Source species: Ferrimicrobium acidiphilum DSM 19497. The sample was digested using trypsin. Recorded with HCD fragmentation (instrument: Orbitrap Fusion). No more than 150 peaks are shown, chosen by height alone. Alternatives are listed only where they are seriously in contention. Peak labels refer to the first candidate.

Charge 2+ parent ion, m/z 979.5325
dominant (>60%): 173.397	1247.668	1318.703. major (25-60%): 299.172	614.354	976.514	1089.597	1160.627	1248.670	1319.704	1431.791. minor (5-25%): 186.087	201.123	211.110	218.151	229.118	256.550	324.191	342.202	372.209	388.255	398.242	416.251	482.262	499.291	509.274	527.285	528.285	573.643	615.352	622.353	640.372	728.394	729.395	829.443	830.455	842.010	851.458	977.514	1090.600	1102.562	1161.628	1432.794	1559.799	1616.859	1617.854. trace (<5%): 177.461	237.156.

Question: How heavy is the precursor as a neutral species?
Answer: 1957.050 Da, which is the difference m/z − 1.00728 multiplied by 2.

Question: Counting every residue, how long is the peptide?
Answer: Length: 19 residues.

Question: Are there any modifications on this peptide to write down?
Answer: Yes; deamidation on Q1.

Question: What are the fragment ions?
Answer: y13 = 1318.703 | y12 = 1247.668 | y9 = 976.514 | y13 M+1 = 1319.704 | y6 = 614.354 | y10 = 1089.597 | y14 = 1431.791 | y11 = 1160.627 | y12 M+1 = 1248.670 | LGQ internal = 299.172 | b5 = 527.285 | y14 M+1 = 1432.794 | y8 = 829.443 | y10 M+1 = 1090.600 | y7 = 728.394 | b2 = 229.118 | y9 M+1 = 977.514 | y16 = 1616.859 | y16 M+1 = 1617.854 | b5-H2O = 509.274 | y4 = 388.255 | y11 M+1 = 1161.628 | a2 = 201.123 | y6 M+1 = 615.352 | b6 = 640.372 | y7 M+1 = 729.395 | b6-H2O = 622.353 | b3-H2O = 324.191 | GQ internal = 186.087 | VLGQ internal = 398.242 | y5-H2O = 499.291 | b9-H2O = 851.458 | b3 = 342.202 | b2-H2O = 211.110 | b5 M+1 = 528.285 | y2 = 218.151

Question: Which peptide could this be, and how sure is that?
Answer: Q[+0.9840]VLGQIASALFTNPEGLAK, probability 99%

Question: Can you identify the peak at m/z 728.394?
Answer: It is y7 at m/z 728.394: the last 7 residues (NPEGLAK), charge 1+.